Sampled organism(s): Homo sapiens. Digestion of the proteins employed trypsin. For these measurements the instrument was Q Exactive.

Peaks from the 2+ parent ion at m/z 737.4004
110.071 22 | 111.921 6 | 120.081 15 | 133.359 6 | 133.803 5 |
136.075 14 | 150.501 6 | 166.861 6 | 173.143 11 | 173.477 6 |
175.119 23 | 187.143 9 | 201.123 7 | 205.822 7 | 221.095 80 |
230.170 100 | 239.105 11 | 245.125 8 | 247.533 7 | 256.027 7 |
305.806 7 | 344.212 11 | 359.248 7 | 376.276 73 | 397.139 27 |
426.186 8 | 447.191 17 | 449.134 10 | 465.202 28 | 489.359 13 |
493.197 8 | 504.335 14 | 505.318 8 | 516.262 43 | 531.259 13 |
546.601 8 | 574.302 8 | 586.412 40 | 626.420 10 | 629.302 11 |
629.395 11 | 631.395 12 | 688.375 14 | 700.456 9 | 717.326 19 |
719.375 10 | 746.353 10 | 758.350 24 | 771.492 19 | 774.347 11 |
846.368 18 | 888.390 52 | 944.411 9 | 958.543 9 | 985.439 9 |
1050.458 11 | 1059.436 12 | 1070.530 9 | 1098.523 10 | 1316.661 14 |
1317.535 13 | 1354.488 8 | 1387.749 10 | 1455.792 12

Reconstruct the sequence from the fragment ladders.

The precursor appears at m/z 737.4004 with charge 2+; its neutral mass is 1472.786 Da.

Starting from water plus a proton (19.018), the y series reads from the C-terminus:
y1 376.276: +357.258 = K(+229.16)
y2 489.359: +113.083 = L/I
y3 586.412: +97.053 = P
y4 700.456: +114.044 = N
y6 958.543: +258.087 = a mass that would fit E + E
Delta mass, final y ion to intact peptide (MH+): 515.25 = unidentified residues

b series (read from the N-terminus; start 1.007, a proton):
b1 344.212: +343.205 = N with the terminal +229.16
b3 516.262: +172.050 = maybe D + G; order not shown
b5 774.347: +258.085 = a mass that would fit E + E
b6 888.390: +114.043 = N
b7 985.439: +97.049 = P
b8 1098.523: +113.084 = L/I
From the last b ion to the whole peptide (MH+ - H2O): 357.26 = K(+229.16)

What the steps support is [TMT6plex]-N(172.050 Da)(258.085 Da)NPLK[TMT6plex]; they leave the rest open. Mass does not tell L from I, so L stands for either.

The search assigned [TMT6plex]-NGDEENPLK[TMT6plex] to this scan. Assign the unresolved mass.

Gap 172.050 -> GD (172.048)
Gap 258.085 -> EE (258.085)
The whole peptide comes to 1472.788 Da, against 1472.786 measured.

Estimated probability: 99%
Assignments: 230.170 intact tag; 344.212 b1; 359.248 y1-17; 376.276 y1; 489.359 y2; 516.262 b3; 586.412 y3; 700.456 y4; 746.353 a5; 774.347 b5; 888.390 b6; 958.543 y6; 985.439 b7; 1070.530 a8; 1098.523 b8